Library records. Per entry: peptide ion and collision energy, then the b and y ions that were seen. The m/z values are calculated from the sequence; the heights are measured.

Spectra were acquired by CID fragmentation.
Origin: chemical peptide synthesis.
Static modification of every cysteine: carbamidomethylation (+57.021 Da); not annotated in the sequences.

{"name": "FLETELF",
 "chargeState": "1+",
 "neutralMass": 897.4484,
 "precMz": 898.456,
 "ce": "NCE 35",
 "peak_mz": [261.160, 279.170, 390.202, 408.213, 491.250, 509.261, 620.293, 638.303, 733.377],
 "height": [1, 1, 5, 1, 8, 4, 42, 3, 100],
 "annotation": ["b2", "y2", "b3", "y3", "b4", "y4", "b5", "y5", "b6"]}

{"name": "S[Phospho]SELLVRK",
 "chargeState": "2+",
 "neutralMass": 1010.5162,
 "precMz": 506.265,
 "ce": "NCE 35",
 "peak_mz": [147.113, 255.038, 258.187, 303.214, 314.729, 379.250, 384.080, 402.282, 422.766, 433.213, 497.164, 515.366, 610.248, 628.450, 709.317, 757.493, 865.418],
 "height": [4, 9, 28, 20, 7, 17, 33, 29, 97, 11, 100, 23, 6, 47, 4, 3, 11],
 "annotation": ["y1", "b2", "y4^2+", "y2", "y5^2+", "y6^2+", "b3", "y3", "y7^2+", "b7^2+", "b4", "y4", "b5", "y5", "b6", "y6", "b7"]}

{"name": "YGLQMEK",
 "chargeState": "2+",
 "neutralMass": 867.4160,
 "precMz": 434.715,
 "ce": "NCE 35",
 "peak_mz": [147.113, 221.092, 276.155, 324.673, 334.176, 353.184, 407.196, 462.235, 535.254, 593.275, 648.339, 705.360, 722.318],
 "height": [10, 43, 9, 9, 16, 2, 38, 11, 49, 7, 84, 100, 19],
 "annotation": ["y1", "b2", "y2", "y5^2+", "b3", "y6^2+", "y3", "b4", "y4", "b5", "y5", "y6", "b6"]}

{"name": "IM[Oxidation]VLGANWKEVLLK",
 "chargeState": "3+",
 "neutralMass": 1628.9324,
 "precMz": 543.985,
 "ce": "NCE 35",
 "peak_mz": [187.144, 260.197, 261.127, 360.195, 365.247, 373.281, 458.287, 472.349, 473.279, 515.308, 530.301, 550.827, 579.802, 601.338, 629.337, 635.880, 685.879, 715.381, 729.487, 742.421, 758.931, 901.460, 1029.555, 1157.668, 1158.598],
 "height": [2, 13, 18, 14, 2, 19, 2, 15, 14, 57, 10, 3, 14, 56, 10, 26, 100, 4, 4, 10, 68, 1, 3, 2, 3],
 "annotation": ["y3^2+", "y2", "b2", "b3", "y6^2+", "y3", "y7^2+", "y4", "b4", "y8^2+", "b5", "y9^2+", "b10^2+", "b6", "b11^2+", "y11^2+", "b12^2+", "b7", "y6", "b13^2+", "y13^2+", "b8", "b9", "y10", "b10"]}

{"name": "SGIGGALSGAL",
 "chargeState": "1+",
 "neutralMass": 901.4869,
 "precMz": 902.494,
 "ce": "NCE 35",
 "peak_mz": [443.225, 460.277, 531.314, 556.309, 588.335, 643.341, 645.357, 700.362, 758.441, 771.400, 815.462],
 "height": [6, 7, 2, 18, 2, 16, 12, 14, 6, 100, 2],
 "annotation": ["b6", "y5", "y6", "b7", "y7", "b8", "y8", "b9", "y9", "b10", "y10"]}

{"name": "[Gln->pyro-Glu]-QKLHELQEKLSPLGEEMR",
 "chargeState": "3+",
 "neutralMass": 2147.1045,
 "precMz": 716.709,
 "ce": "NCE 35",
 "peak_mz": [240.134, 306.159, 311.137, 353.218, 367.679, 416.205, 430.735, 435.202, 459.721, 490.277, 495.256, 516.263, 559.304, 564.245, 580.311, 615.846, 619.320, 621.266, 644.832, 659.362, 707.888, 708.861, 732.404, 734.350, 764.430, 765.403, 792.941, 829.925, 831.403, 857.462, 860.462, 898.454, 918.435, 921.983, 954.996, 987.504, 989.505, 1031.519, 1117.600, 1159.614, 1230.684, 1288.657, 1317.716],
 "height": [4, 14, 1, 5, 1, 14, 2, 5, 5, 11, 1, 1, 21, 4, 8, 59, 12, 27, 4, 73, 7, 12, 9, 11, 10, 20, 2, 22, 100, 5, 11, 24, 65, 13, 10, 4, 19, 25, 7, 2, 2, 1, 5],
 "annotation": ["b2", "y2", "y5^2+", "b3", "y6^2+", "y7^2+", "b7^2+", "y3", "y8^2+", "b4", "b8^2+", "y9^2+", "b9^2+", "y4", "y10^2+", "b10^2+", "b5", "y5", "y11^2+", "b11^2+", "b12^2+", "y12^2+", "b6", "y6", "b13^2+", "y13^2+", "b14^2+", "y14^2+", "y7", "b15^2+", "b7", "y15^2+", "y8", "b16^2+", "y16^2+", "b17^2+", "b8", "y9", "b9", "y10", "b10", "y11", "b11"]}

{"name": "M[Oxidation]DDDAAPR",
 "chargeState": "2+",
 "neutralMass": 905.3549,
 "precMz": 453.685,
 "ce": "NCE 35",
 "peak_mz": [175.119, 263.070, 272.172, 343.209, 378.097, 414.246, 493.124, 529.273, 564.161, 635.198, 644.300, 732.250, 759.327],
 "height": [19, 21, 100, 60, 21, 60, 29, 45, 29, 29, 55, 7, 12],
 "annotation": ["y1", "b2", "y2", "y3", "b3", "y4", "b4", "y5", "b5", "b6", "y6", "b7", "y7"]}

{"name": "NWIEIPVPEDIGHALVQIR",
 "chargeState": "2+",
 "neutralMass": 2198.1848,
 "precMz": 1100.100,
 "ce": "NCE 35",
 "peak_mz": [414.214, 416.262, 515.330, 543.256, 628.414, 656.340, 674.373, 699.451, 723.907, 753.393, 772.433, 828.975, 836.510, 842.938, 852.461, 893.532, 950.039, 956.502, 1006.616, 1013.044, 1043.078, 1078.557, 1121.643, 1193.584, 1306.668, 1347.738, 1446.806, 1500.748, 1543.859, 1571.785, 1656.943, 1684.869, 1783.938, 1785.986],
 "height": [10, 3, 4, 21, 7, 11, 6, 6, 2, 1, 9, 15, 5, 2, 7, 14, 10, 3, 13, 1, 3, 9, 3, 3, 2, 46, 4, 2, 100, 2, 6, 2, 3, 4],
 "annotation": ["b3", "y3", "y4", "b4", "y5", "b5", "y12^2+", "y6", "y13^2+", "b6", "y14^2+", "y15^2+", "y7", "b15^2+", "b7", "y8", "y17^2+", "b17^2+", "y9", "b18^2+", "y18^2+", "b9", "y10", "b10", "b11", "y12", "y13", "b13", "y14", "b14", "y15", "b15", "b16", "y16"]}

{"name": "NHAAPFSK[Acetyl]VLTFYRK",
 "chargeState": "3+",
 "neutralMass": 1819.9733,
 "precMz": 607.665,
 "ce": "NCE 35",
 "peak_mz": [252.109, 303.214, 323.146, 357.700, 394.183, 414.242, 448.225, 463.777, 466.277, 497.759, 548.829, 554.301, 592.345, 613.346, 638.305, 714.393, 725.337, 749.924, 759.891, 785.443, 827.477, 837.941, 895.442, 926.546, 994.510],
 "height": [12, 1, 6, 3, 4, 6, 4, 4, 6, 6, 2, 2, 3, 6, 3, 52, 2, 48, 1, 100, 17, 4, 6, 6, 5],
 "annotation": ["b2", "y2", "b3", "y5^2+", "b4", "y6^2+", "b8^2+", "y7^2+", "y3", "b9^2+", "y8^2+", "b10^2+", "y9^2+", "y4", "b6", "y5", "b7", "y12^2+", "b13^2+", "y13^2+", "y6", "b14^2+", "b8", "y7", "b9"]}

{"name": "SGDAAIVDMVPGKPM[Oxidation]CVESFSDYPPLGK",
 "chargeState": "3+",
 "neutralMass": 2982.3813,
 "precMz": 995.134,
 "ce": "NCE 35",
 "peak_mz": [402.162, 414.271, 511.324, 512.261, 515.246, 614.314, 621.313, 669.840, 674.387, 729.341, 743.357, 749.848, 789.414, 823.373, 860.382, 871.892, 872.907, 876.446, 935.939, 937.428, 959.450, 964.450, 980.944, 1012.976, 1023.515, 1054.479, 1056.503, 1062.511, 1097.995, 1110.547, 1113.525, 1128.031, 1155.508, 1185.544, 1235.079, 1237.040, 1239.589, 1241.620, 1285.566, 1291.621, 1327.139, 1334.092, 1338.658, 1362.658, 1390.634, 1419.145, 1420.171, 1448.682, 1485.708, 1498.688, 1742.776, 1744.807],
 "height": [3, 2, 11, 4, 6, 4, 2, 2, 10, 4, 5, 3, 8, 3, 14, 12, 13, 10, 6, 3, 56, 11, 14, 100, 3, 9, 3, 28, 8, 8, 4, 18, 8, 31, 57, 24, 15, 8, 4, 25, 7, 2, 1, 5, 15, 4, 2, 1, 1, 2, 2, 2],
 "annotation": ["b5", "y4", "y5", "y9^2+", "b6", "b7", "b13^2+", "b14^2+", "y6", "b8", "b15^2+", "y13^2+", "y7", "b16^2+", "b9", "y15^2+", "b17^2+", "y8", "y16^2+", "b18^2+", "b10", "y17^2+", "b19^2+", "y18^2+", "y9", "b20^2+", "b11", "y19^2+", "b21^2+", "y10", "b12", "y20^2+", "b22^2+", "y21^2+", "y22^2+", "b23^2+", "y11", "b13", "b24^2+", "y23^2+", "y24^2+", "b25^2+", "y12", "y25^2+", "b26^2+", "b27^2+", "y26^2+", "y27^2+", "b15", "y13", "y15", "b17"]}

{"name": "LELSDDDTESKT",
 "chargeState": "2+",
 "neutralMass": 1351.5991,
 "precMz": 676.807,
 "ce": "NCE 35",
 "peak_mz": [243.134, 248.160, 335.193, 356.218, 398.172, 443.250, 464.235, 555.743, 558.277, 565.283, 617.278, 620.265, 788.331, 795.337, 889.379, 910.364, 997.396, 1018.421, 1105.453, 1110.480, 1233.548, 1239.522],
 "height": [50, 4, 13, 15, 1, 6, 6, 39, 10, 9, 22, 5, 10, 17, 5, 25, 63, 18, 20, 100, 5, 3],
 "annotation": ["b2", "y2", "y3", "b3", "y7^2+", "b4", "y4", "y10^2+", "b5", "y5", "b11^2+", "y11^2+", "b7", "y7", "b8", "y8", "y9", "b9", "b10", "y10", "b11", "y11"]}

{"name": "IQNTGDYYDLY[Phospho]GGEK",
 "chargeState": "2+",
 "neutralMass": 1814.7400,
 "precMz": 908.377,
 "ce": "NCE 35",
 "peak_mz": [276.155, 333.177, 356.193, 390.198, 431.173, 457.241, 512.705, 514.262, 629.289, 633.228, 651.750, 680.261, 730.784, 746.312, 787.806, 792.352, 851.835, 861.339, 955.416, 1024.402, 1070.443, 1183.527, 1187.466, 1302.493, 1359.514, 1426.556, 1460.562, 1540.599, 1574.605, 1669.642],
 "height": [15, 8, 9, 35, 3, 13, 2, 15, 55, 72, 19, 9, 21, 87, 38, 82, 57, 93, 15, 57, 47, 14, 77, 57, 38, 25, 50, 18, 100, 20],
 "annotation": ["y2", "y3", "b3", "y4", "y7^2+", "b4", "y8^2+", "b5", "b6", "y5", "y10^2+", "y11^2+", "y12^2+", "y6", "y13^2+", "b7", "y14^2+", "y7", "b8", "y8", "b9", "b10", "y9", "y10", "y11", "b11", "y12", "b13", "y13", "b14"]}

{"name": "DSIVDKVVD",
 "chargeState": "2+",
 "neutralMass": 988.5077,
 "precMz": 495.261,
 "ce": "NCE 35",
 "peak_mz": [203.066, 230.642, 233.113, 288.155, 316.150, 329.674, 332.182, 337.690, 379.208, 394.232, 415.219, 428.742, 437.748, 460.277, 530.246, 575.304, 658.341, 674.372, 757.409, 787.456, 856.477],
 "height": [5, 6, 21, 3, 18, 8, 2, 1, 8, 28, 44, 100, 10, 11, 4, 41, 6, 92, 65, 18, 89],
 "annotation": ["b2", "y4^2+", "y2", "y5^2+", "b3", "b6^2+", "y3", "y6^2+", "b7^2+", "y7^2+", "b4", "b8^2+", "y8^2+", "y4", "b5", "y5", "b6", "y6", "b7", "y7", "b8"]}

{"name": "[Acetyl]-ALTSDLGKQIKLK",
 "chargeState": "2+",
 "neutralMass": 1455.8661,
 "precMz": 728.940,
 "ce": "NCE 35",
 "peak_mz": [227.139, 260.197, 328.187, 379.268, 388.292, 407.779, 414.727, 415.219, 464.321, 478.756, 501.376, 521.835, 530.246, 535.298, 565.351, 599.346, 615.874, 629.434, 643.330, 655.888, 672.417, 700.351, 757.529, 814.551, 828.446, 927.635, 956.505, 1042.662, 1069.589, 1129.694, 1197.684, 1230.742, 1310.768],
 "height": [15, 29, 37, 9, 21, 2, 2, 3, 31, 1, 25, 7, 28, 1, 30, 15, 78, 33, 28, 89, 49, 17, 23, 100, 6, 83, 36, 41, 66, 58, 53, 25, 16],
 "annotation": ["b2", "y2", "b3", "y6^2+", "y3", "y7^2+", "b8^2+", "b4", "y8^2+", "b9^2+", "y4", "y9^2+", "b5", "b10^2+", "y10^2+", "b11^2+", "y11^2+", "y5", "b6", "b12^2+", "y12^2+", "b7", "y6", "y7", "b8", "y8", "b9", "y9", "b10", "y10", "b11", "y11", "b12"]}